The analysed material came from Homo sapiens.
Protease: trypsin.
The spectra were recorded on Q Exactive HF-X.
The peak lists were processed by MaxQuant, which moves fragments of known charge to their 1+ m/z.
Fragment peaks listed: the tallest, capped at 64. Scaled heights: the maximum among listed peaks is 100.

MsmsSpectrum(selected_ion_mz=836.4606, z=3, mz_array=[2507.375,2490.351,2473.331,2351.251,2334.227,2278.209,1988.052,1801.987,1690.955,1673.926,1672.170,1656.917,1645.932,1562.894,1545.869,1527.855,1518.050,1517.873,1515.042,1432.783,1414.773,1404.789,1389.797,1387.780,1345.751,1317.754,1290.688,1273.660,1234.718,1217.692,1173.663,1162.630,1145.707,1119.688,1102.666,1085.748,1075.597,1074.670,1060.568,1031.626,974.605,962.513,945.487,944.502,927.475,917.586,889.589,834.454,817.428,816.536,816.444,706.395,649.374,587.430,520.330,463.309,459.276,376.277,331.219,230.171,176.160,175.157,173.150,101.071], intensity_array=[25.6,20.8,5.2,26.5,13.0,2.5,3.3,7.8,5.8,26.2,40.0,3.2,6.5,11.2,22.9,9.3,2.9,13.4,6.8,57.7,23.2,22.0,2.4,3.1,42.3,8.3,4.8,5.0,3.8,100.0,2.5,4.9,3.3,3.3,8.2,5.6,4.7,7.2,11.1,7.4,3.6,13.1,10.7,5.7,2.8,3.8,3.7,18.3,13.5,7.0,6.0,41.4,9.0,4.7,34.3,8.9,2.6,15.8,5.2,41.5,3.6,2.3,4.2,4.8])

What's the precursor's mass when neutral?
The m/z less the proton mass (1.00728), all multiplied by 3, is 2506.360 Da.

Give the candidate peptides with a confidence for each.
[TMT6plex]-TQK[TMT6plex]TGGADQSLQQGEGSK[TMT6plex], probability 99%

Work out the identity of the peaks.
y1 376.277; y2 463.309; y3 520.330; y4 649.374; y5 706.395; y6 834.454; y7 962.513; y8 1075.597; y9 1162.630; y10 1290.688; b1 331.219; b2 459.276; b3 816.536; b4 917.586; b5 974.605; b6 1031.626; b7 1102.666; b8 1217.692; b9 1345.751; b10 1432.783; b11 1545.869; b12 1673.926; b13 1801.987; b15 1988.052; y6-H2O 816.444; y6-NH3 817.428; y7-H2O 944.502; y7-NH3 945.487; y10-NH3 1273.660; b10-H2O 1414.773; b11-H2O 1527.855; a4 889.589; a7 1074.670; a9 1317.754; a10 1404.789; a11 1517.873; a12 1645.932; p 2507.375; imm. Q 101.071; intact tag 230.171

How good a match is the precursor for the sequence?
That is an error of +0.2 ppm, since the calculated m/z is 836.4605.

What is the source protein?
Signal recognition particle 19 kDa protein (SRP19, P09132), residues 119 to 136.

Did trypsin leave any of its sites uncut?
1, located after K3.

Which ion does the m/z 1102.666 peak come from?
At m/z 1102.666: b7, corresponding to the first 7 residues (TQKTGGA), charge 1+.